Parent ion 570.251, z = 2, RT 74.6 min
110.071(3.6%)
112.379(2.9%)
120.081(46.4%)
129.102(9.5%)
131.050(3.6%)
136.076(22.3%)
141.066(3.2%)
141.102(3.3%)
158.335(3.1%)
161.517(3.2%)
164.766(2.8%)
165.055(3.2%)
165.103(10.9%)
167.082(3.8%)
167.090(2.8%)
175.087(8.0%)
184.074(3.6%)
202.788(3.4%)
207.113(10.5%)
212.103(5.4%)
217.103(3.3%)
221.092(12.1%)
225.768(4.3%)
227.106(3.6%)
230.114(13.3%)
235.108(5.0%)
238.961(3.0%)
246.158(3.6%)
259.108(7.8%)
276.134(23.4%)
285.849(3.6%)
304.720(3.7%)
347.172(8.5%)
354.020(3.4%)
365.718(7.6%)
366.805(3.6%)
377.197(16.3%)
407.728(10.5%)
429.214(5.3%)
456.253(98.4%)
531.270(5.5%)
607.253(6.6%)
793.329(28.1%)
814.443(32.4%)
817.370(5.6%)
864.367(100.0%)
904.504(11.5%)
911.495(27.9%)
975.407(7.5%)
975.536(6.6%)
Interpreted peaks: imm(F) 120.081, b2-NH3 259.108, b2 276.134, b3 347.172, y3 377.197, y5 607.253, y6 793.329, y7 864.367, y8-NH3 975.407
Suggested sequence: FQAWDDARM
Confidence in the match: 99%
PTMs: none
Formula: C50H70N14O15S
Matched intensity: 39%
Backbone bonds with an ion: 4 of 8
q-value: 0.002
Protein: ATP-dependent RNA helicase A (DHX9, Q08211)
Protein positions: 922-930
Taxon: Homo sapiens
Neutral mass: 1138.487 Da
Order not fixed by the main ion series: F1-Q2, A7-M9

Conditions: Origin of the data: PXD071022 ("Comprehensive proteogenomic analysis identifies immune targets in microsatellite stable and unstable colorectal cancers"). Source species: Homo sapiens. Experimental condition: material: primary tumor tissue (colon); clinical group: mucinous adenocarcinoma; extract: HLA class I peptides (W6/32 immunoprecipitation). No enzymatic digestion preceded the measurement of these peptides. The spectra were recorded on Orbitrap Ascend.